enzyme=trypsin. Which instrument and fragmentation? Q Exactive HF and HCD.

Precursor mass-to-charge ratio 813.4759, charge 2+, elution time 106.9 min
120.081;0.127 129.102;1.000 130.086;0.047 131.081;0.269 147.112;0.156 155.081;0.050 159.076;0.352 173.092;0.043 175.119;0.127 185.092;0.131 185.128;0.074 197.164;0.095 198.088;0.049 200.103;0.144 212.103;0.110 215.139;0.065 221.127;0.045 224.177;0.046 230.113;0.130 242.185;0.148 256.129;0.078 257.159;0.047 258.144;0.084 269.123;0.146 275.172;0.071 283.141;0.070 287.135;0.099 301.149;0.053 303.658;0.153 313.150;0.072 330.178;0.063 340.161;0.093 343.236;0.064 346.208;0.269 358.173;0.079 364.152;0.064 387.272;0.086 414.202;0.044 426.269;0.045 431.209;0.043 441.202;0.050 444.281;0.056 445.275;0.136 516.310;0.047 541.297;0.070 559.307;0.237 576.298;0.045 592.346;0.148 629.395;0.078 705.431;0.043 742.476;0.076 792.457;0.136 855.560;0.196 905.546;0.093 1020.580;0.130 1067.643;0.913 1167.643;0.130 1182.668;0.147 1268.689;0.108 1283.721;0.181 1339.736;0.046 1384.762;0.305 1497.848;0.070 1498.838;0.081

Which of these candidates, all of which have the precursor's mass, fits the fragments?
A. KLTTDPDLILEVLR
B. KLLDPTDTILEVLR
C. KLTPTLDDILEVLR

A; KLTTDPDLILEVLR.

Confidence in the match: 99%
Explained peaks: 175.119 [y1] | 224.177 [b2-H2O] | 242.185 [b2] | 343.236 [b3] | 387.272 [y3] | 426.269 [b4-H2O] | 431.209 [internal LTTD] | 444.281 [b4] | 516.310 [y4] | 541.297 [b5-H2O] | 559.307 [b5] | 629.395 [y5] | 742.476 [y6] | 855.560 [y7] | 1067.643 [y9] | 1182.668 [y10] | 1283.721 [y11] | 1384.762 [y12] | 1497.848 [y13]
Another precursor seems to contribute: SAAGATFDLSLFVAQK/2 at m/z 813.43, with 147.112 [y1] | 159.076 [b2] | 230.113 [b3] | 275.172 [y2] | 287.135 [b4] | 346.208 [y3] | 358.173 [b5] | 445.275 [y4] | 592.346 [y5] | 705.431 [y6] | 792.457 [y7] | 905.546 [y8] | 1167.643 [y10] | 1268.689 [y11]